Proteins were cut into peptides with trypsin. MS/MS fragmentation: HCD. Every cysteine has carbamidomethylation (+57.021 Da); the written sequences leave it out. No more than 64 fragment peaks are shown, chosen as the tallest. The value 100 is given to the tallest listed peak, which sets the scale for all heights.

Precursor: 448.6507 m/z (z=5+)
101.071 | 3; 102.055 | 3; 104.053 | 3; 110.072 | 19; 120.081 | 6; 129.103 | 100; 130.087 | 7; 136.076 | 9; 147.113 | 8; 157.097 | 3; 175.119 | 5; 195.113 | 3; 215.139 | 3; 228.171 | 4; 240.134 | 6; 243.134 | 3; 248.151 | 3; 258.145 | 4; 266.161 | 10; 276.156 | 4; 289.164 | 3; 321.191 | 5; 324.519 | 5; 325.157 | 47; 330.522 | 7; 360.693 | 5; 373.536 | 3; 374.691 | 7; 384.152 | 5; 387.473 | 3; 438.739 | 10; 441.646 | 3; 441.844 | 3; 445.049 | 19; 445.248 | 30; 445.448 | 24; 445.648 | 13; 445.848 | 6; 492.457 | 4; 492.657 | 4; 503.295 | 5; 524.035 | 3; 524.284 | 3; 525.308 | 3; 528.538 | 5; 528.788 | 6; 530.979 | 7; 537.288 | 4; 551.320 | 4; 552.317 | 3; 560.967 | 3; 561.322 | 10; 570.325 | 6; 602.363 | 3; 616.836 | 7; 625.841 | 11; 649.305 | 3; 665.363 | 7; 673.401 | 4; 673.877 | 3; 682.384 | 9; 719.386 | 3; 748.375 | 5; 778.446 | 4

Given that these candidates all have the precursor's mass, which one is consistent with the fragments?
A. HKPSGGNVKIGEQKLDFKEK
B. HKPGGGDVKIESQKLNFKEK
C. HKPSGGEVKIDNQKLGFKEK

HKPGGGDVKIESQKLNFKEK, choice B. Matched b and y ions per candidate: 5 for A, 17 for B and 4 for C.

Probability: 99%
Labelled peaks: 147.113 = y1 +K | 276.156 = y2 +E | 551.320 = y4 +FK | 665.363 = y5 +N | 778.446 = y6 +L | 561.322 = y9++ +SQK | 625.841 = y10++ +E | 682.384 = y11++ +I | 530.979 = y13+++ +VK | 266.161 = b2 +HK | 649.305 = b7 | 325.157 = b7++ | 748.375 = b8 +V | 374.691 = b8++ | 438.739 = b9++ +K | 330.522 = b10+++ +I | 373.536 = b11+++ +E | 129.103 = y1-H2O | 130.087 = y1-NH3 | 258.145 = y2-H2O | 552.317 = y9-H2O++ | 616.836 = y10-H2O++ | 248.151 = b2-H2O | 445.049 = precursor-H2O^5 | 445.248 = precursor-NH3^5 | 215.139 = int IE-CO | 228.171 = int VK | 243.134 = int IE | 384.152 = int PGGGD | 503.295 = int KLNF | 101.071 = imm. Q | 102.055 = imm. E | 110.072 = imm. H | 120.081 = imm. F | 445.448 = precursor-NH3^5 13C | 445.648 = precursor-NH3^5 13C2 | 445.848 = precursor-NH3^5 13C3